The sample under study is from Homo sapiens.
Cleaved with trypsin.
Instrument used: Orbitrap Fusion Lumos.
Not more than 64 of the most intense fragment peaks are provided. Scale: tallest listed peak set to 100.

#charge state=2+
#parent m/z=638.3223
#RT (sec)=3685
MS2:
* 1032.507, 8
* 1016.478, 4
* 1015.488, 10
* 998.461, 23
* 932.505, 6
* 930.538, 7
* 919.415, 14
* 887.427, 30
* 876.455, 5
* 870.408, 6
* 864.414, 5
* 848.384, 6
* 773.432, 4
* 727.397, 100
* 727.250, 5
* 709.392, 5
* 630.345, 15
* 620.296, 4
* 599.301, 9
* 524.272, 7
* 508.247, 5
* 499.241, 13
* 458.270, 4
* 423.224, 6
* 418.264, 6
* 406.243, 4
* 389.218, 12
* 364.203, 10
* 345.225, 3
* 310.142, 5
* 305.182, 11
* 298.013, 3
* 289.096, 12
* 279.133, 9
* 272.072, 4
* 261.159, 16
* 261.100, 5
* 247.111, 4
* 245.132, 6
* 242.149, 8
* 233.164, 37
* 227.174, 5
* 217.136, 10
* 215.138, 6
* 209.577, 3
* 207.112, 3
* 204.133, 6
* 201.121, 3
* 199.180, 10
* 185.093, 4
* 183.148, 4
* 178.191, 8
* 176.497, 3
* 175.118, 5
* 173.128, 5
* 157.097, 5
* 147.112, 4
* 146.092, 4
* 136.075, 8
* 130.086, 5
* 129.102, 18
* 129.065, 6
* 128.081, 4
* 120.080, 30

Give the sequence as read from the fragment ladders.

The precursor m/z of 638.3223 at charge 2+ translates to a neutral mass of 1274.630 Da.

In the y series, reading runs from the C-terminus and begins at water plus a proton (19.018):
y1 147.112: +128.094 = K
y2 204.133: +57.021 = G
y3 305.182: +101.049 = T
y4 418.264: +113.082 = L/I
y6 630.345: +212.081 = possibly D + P (order not shown)
y7 727.397: +97.052 = P
y8 887.427: +160.030 = C(+57.02)
y9 1015.488: +128.061 = Q
Intact peptide (MH+) less the final y ion: 260.15 = possibly F + L/I (order not shown)

b ladder from the N-terminus, baseline proton = 1.007:
b2 261.159: +260.152 = possibly F + L/I (order not shown)
b3 389.218: +128.059 = Q

What the steps support is <260.152>QC[+57.0215]P<212.081>LTGK; they leave the rest open. L = Leu or Ile.

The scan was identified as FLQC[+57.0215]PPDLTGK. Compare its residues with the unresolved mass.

Gap 260.152 -> FL (260.152)
Gap 212.081 -> PD (212.080)
Its calculated mass is 1274.633 Da, and the precursor gives 1274.630.

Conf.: almost certain, 99%
Interpreted peaks: 120.080: immonium F; 129.102: y1-H2O; 130.086: y1-NH3; 147.112: y1; 204.133: y2; 215.138: int LT; 233.164: a2; 242.149: int LQ; 261.100: int QC[+57.0215]-CO; 261.159: b2; 289.096: int QC[+57.0215]; 305.182: y3; 310.142: int PPD; 364.203: y7²⁺; 389.218: b3; 418.264: y4; 423.224: int PPDL; 499.241: y9-H2O²⁺; 508.247: y9²⁺; 524.272: int PPDLT; 630.345: y6; 709.392: y7-H2O; 727.397: y7; 870.408: y8-NH3; 887.427: y8; 998.461: y9-NH3; 1015.488: y9